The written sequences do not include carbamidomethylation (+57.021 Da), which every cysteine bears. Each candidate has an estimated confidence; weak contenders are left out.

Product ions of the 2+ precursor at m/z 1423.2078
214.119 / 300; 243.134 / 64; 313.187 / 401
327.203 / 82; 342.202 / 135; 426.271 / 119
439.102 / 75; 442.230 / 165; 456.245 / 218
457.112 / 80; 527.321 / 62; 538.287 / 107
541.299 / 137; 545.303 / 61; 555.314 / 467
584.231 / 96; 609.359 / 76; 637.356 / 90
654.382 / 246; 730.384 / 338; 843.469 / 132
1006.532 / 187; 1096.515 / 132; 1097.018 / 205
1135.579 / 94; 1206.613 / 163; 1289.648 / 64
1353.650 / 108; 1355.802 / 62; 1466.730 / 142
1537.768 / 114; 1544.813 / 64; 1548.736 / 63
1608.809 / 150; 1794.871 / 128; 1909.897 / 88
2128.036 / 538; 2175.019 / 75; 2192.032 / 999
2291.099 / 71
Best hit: VNVIEVPNADADAALM[+15.9949]AEYIGQQLER [almost certain]
Modified residues: oxidation on M16 | Calculated mass: 2844.3964 Da | Matched intensity: 90% | Protein: Small ribosomal subunit protein uS3 (rpsC, P73314) | Position in protein: 103-128 | Protein's organism: Synechocystis sp. | Precursor neutral mass: 2844.401 Da | Residues whose order the peaks leave open: V1-N2, P7-A9, A11-D12, G21-Q22, Q23-R26
Peak identities:
b2 214.119
internal IE 243.134
b3 313.187
internal NVI 327.203
internal VIE 342.202
b4 426.271
internal NVIE 456.245
a5 527.321
b5-NH3 538.287
y4 545.303
b5 555.314
internal PNADAD 584.231
b6-NH3 637.356
b6 654.382
y6 730.384
y7 843.469
y8 1006.532
y20++ 1096.515
y20++ M+1 1097.018
y9 1135.579
y10 1206.613
y11-CH4SO 1289.648
y11 1353.650
y12 1466.730
y13 1537.768
y14-CH4SO 1544.813
y14 1608.809
y16 1794.871
y17 1909.897
y20-CH4SO 2128.036
y20-NH3 2175.019
y20 2192.032
y21 2291.099

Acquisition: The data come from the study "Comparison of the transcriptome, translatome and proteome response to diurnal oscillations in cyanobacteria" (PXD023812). The sample is from Synechocystis sp. PCC 6803 substr. GT-I. Bead-beating lysis in 8 M urea/TEAB, DTT/CAA reduction-alkylation, Lys-C then trypsin digestion, C18 Sep-Pak cleanup; nanoLC on 50 cm C18 column, 90 min gradient, Q Exactive HF data-dependent Top 8 acquisition. Recorded for this sample: strain: PCC 6803 substrain GT-I; material: cells; medium: BG-11; setting: turbidostat photobioreactor, artificial day-night light regime, 7% CO2. Protease for the digest: trypsin. The mass spectrometer used was Q Exactive HF, with HCD as the fragmentation method.